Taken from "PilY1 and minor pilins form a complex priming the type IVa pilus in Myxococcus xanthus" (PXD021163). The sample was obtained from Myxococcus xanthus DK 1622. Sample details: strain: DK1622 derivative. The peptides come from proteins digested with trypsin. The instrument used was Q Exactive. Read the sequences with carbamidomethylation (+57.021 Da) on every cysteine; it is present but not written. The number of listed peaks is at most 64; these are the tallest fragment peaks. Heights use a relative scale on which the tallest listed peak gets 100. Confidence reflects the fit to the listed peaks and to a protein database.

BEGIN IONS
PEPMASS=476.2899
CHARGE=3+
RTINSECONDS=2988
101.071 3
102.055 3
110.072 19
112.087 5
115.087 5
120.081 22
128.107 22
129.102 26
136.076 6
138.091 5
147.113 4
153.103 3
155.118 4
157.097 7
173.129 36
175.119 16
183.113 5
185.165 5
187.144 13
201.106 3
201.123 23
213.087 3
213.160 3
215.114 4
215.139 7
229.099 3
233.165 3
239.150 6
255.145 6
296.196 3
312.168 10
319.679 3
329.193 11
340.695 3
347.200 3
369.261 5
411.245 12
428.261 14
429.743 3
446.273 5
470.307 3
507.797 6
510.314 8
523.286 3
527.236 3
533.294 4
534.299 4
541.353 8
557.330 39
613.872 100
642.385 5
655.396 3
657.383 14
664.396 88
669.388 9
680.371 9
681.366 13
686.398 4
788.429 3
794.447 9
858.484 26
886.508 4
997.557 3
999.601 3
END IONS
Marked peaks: 613.87 y11++, 664.40 y12++, 557.33 y10++, 173.13 a2, 129.10 internal VG-CO, 858.48 y8, 201.12 b2, 175.12 y1, 428.26 y4, 187.14 internal TI-CO, 329.19 y3, 312.17 y3-NH3, 215.14 internal TI, 157.10 internal VG, 255.15 y2-NH3, 507.80 y9++, 136.08 imm. Y, 369.26 internal IVR, 183.11 b2-H2O, 185.17 internal IV-CO, 112.09 imm. R-NH3, 886.51 b8, 429.74 y8++, 997.56 y9-NH3, 999.60 b9, 655.40 y12-H2O++, 470.31 internal TIVR, 296.20 b3-H2O, 213.16 internal IV
Possible peptides:
1. VTIVRPGYIVGPR - very strong
Chemical formula: C66H111N19O16 | Calculated monoisotopic mass: 1425.8456 Da | Share of listed intensity explained: 67% | Bond coverage: 9 of 12 | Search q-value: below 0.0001 | Protein match: Thioester reductase (TE) domain-containing protein (MXAN_5389, Q1D1D7) | Location: 195-207 | Order taken from the database: P6-Y8, G11-P12